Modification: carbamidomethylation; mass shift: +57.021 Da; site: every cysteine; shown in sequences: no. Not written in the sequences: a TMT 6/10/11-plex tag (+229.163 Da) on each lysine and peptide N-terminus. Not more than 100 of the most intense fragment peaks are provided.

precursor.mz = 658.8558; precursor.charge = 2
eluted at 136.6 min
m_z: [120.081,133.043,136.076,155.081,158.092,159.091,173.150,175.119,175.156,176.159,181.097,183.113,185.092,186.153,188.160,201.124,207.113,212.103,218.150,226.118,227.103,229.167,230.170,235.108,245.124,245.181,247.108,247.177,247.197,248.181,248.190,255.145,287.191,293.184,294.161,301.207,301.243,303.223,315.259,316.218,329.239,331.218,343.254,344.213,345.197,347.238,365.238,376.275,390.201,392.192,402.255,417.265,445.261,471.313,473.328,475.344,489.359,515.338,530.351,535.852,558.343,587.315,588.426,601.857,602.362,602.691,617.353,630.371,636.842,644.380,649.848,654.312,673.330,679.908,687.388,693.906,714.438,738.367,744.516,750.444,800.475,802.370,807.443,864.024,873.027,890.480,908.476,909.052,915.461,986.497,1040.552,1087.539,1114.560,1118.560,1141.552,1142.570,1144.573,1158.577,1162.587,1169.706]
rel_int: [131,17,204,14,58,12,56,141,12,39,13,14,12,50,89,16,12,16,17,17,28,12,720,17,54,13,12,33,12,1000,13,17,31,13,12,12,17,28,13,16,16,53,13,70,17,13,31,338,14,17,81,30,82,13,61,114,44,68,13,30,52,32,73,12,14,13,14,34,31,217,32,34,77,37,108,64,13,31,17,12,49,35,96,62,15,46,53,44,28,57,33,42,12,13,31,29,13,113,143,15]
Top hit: TALEYTFSR
Confidence in the match: 99%
PTMs: only the fixed ones
Precursor mass error: -0.3 ppm
Matched intensity: 36%
Bonds covered: 6 of 8
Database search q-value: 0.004
Protein: Sodium/potassium-transporting ATPase subunit beta-3 (ATP1B3, P54709)
Cleavage: one end was not made by the enzyme
Interpreted peaks: 175.119 [y1], 673.330 [y5], 802.370 [y6], 915.461 [y7], 986.497 [y8], 331.218 [b1], 402.255 [b2], 515.338 [b3], 644.380 [b4], 807.443 [b5], 158.092 [y1-NH3], 245.124 [y2-NH3], 392.192 [y3-NH3], 890.480 [b6-H2O], 303.223 [a1], 649.848 [prec-H2O 2+], 120.081 [imm F], 136.076 [imm Y], 230.170 [tag ion]

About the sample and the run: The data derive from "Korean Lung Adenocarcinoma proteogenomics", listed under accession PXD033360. The biological material was derived from Homo sapiens. Conditions of this sample: material: lung tissue; clinical group: never-smoker lung adenocarcinoma without EGFR or ALK alteration; extract: tryptic peptides, high-pH reversed-phase fraction, global proteome; fraction: 23. Digestion was done with trypsin. Note that the data were acquired on Q Exactive with HCD fragmentation.